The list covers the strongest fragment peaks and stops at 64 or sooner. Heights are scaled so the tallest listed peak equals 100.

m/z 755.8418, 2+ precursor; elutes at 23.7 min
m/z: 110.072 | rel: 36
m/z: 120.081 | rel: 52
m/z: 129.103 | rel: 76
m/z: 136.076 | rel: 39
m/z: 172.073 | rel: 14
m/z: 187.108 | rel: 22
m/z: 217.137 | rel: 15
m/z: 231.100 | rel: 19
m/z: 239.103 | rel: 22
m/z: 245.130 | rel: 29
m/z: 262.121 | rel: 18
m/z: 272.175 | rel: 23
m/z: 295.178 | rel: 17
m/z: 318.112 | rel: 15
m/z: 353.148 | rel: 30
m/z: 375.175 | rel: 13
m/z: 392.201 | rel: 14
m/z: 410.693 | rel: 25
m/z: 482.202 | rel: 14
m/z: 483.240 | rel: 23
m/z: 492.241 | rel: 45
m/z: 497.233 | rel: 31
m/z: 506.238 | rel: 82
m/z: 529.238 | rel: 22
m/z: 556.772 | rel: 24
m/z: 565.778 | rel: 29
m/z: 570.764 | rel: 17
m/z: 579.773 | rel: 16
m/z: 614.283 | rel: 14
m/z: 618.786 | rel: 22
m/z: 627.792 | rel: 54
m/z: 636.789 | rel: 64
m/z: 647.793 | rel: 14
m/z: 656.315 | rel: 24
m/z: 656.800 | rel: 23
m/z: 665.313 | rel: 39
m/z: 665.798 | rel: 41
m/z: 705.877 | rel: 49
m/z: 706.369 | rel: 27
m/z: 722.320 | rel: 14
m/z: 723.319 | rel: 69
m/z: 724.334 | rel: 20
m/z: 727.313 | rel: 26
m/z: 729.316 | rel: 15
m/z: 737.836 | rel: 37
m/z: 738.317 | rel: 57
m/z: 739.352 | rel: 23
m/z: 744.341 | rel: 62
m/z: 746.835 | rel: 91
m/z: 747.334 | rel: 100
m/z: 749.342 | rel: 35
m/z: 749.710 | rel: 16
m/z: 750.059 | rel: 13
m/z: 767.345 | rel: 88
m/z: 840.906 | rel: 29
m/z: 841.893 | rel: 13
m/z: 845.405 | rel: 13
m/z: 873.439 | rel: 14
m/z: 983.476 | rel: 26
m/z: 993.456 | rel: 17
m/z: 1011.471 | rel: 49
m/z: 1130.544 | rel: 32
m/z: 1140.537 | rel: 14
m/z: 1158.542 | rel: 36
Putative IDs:
* EEGGRHTPFFNGY, probability 0.99
PTMs: none
Chemical formula: C68H91N19O21
Calculated mass: 1509.6637 Da
Mass error: +3.5 ppm
Explained intensity: 62%
Bonds covered: 6 of 12
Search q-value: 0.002
Observed mass: 1509.669 Da
Order taken from the database: E1-R5, H6-T7, P8-F9
Assigned peaks: imm. H (110.072), imm. F (120.081), imm. Y (136.076), int(NG) (172.073), int(PF-CO) (217.137), a2 (231.100), y2 (239.103), int(PF) (245.130), int(FN) (262.121), y3 (353.148), b7-H2O++ (375.175), int(PFF) (392.201), y4-H2O (482.202), int(HTPF) (483.240), b9-H2O++ (497.233), b9++ (506.238), b5 (529.238), b10-H2O++ (570.764), b10++ (579.773), b11-H2O++ (627.792), b11++ (636.789), b12-NH3++ (656.800), b12++ (665.313), y6-NH3 (727.313), a7 (739.352), y6 (744.341), precursor-H2O++ (746.835), precursor-NH3++ (747.334), b7-H2O (749.342), b7 (767.345), a9 (983.476), b9-H2O (993.456), b9 (1011.471), a10 (1130.544), b10-H2O (1140.537), b10 (1158.542)

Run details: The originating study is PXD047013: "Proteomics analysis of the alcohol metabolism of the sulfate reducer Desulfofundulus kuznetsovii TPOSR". The analysed material came from Desulfofundulus sp. TPOSR. Experimental condition: strain: TPOSR (DSM 110707); genome: GCF_011393055.1; material: cells; treatment: methanol (20 mM) as electron donor; time: mid-exponential phase. Digestion: trypsin. Fragmentation by HCD; spectra measured on Orbitrap Exploris 480.